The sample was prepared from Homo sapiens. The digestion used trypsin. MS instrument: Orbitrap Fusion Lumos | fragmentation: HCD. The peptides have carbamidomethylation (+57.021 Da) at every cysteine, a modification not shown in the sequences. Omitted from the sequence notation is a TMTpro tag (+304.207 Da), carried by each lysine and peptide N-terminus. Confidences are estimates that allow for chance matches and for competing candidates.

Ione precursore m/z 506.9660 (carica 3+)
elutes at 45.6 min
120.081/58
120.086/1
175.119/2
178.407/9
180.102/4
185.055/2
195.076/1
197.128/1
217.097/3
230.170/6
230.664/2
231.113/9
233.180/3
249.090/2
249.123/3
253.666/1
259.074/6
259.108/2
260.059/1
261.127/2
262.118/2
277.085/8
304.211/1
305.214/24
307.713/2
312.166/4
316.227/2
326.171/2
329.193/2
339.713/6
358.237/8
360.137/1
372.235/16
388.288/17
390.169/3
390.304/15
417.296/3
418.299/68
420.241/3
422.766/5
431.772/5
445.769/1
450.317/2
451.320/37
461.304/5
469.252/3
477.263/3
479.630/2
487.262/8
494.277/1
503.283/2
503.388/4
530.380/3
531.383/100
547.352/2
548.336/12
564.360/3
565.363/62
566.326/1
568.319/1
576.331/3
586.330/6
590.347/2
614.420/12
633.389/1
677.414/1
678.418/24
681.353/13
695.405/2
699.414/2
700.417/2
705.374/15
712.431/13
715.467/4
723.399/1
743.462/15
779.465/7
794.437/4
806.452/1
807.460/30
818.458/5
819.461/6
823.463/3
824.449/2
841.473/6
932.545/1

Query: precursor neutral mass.
1517.876 Da, from (m/z − 1.00728) × 3.

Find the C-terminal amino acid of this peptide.
Lysine (K)

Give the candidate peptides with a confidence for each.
{"ILM(+15.99)EFNK": "99%"}

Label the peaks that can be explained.
451.320  y1
565.363  y2
712.431  y3
841.473  y4
418.299  b1
531.383  b2
678.418  b3
807.460  b4
547.352  y2-18
548.336  y2-17
695.405  y3-17
823.463  y4-18
824.449  y4-17
614.420  b3-64
743.462  b4-64
390.304  a1
503.388  a2
779.465  a4
249.090  int(M(+15.99)E-28)
259.074  int(M(+15.99)E-18)
261.127  int(LM(+15.99))
262.118  int(FN)
277.085  int(M(+15.99)E)
390.169  int(LM(+15.99)E)
120.081  immonium F
305.214  whole tag

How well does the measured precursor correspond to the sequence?
Theoretical m/z 506.9664; mass error -0.7 ppm.